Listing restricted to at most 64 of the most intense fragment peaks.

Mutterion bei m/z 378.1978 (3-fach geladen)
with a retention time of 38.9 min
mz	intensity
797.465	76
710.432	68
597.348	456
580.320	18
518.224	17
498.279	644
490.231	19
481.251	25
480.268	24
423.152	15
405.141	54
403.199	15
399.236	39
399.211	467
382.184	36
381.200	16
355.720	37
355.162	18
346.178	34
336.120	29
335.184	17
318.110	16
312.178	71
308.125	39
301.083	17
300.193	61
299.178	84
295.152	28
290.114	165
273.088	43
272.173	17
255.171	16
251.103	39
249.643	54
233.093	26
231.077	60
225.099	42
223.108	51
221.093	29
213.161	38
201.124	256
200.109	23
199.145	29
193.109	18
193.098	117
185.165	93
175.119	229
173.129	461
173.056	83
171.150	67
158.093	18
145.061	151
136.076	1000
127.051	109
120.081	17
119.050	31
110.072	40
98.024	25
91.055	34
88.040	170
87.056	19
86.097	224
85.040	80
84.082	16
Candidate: N[+0.9840]GYSLVVSHR - very high, 98%
PTMs: deamidation on N1 | Chemical formula: C49H77N15O16 | Calculated monoisotopic mass: 1131.5673 Da | Explained intensity: 88% | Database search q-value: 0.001 | Measured neutral mass: 1131.572 Da | Order taken from the database: N1-G2
Peak identities:
86.097	immonium L/I
88.040	a1
110.072	immonium H
136.076	immonium Y
145.061	a2
158.093	y1-17
171.150	internal VV-28
173.056	b2
173.129	internal SL-28
175.119	y1
185.165	internal LV-28
193.098	internal GY-28
199.145	internal VV
200.109	y3^2
201.124	internal SL
213.161	internal LV
221.093	internal GY
223.108	internal YS-28
225.099	internal SH
233.093	internal YS-18
249.643	y4^2
251.103	internal YS
295.152	y2-17
299.178	y5^2
300.193	internal SLV
308.125	a3
312.178	y2
318.110	b3-18
336.120	b3
355.720	y6^2
381.200	y3-18
382.184	y3-17
399.211	y3
399.236	y7^2
405.141	b4-18
423.152	b4
480.268	y4-18
481.251	y4-17
498.279	y4
518.224	b5-18
580.320	y5-17
597.348	y5
710.432	y6
797.465	y7

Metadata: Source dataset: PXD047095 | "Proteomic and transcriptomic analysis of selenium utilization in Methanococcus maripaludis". Material from Methanococcus maripaludis was analysed. The study asks which genes and proteins of the methanogenic archaeon Methanococcus maripaludis respond to selenium supply. Five replicate cultures grown with selenite (culture 0) were serially passaged eight times in selenium-free medium (cultures 1 to 8), and the proteome and transcriptome of selenium-adequate and selenium-depleted cells were compared. Selenium sources and putative transporter mutants were further tested with a reporter strain. Sample details: strain: JJ (DSM 2067); genome: CP026606; material: cells; medium: McSe medium. Digest: trypsin. Recorded with HCD fragmentation (instrument: Q Exactive).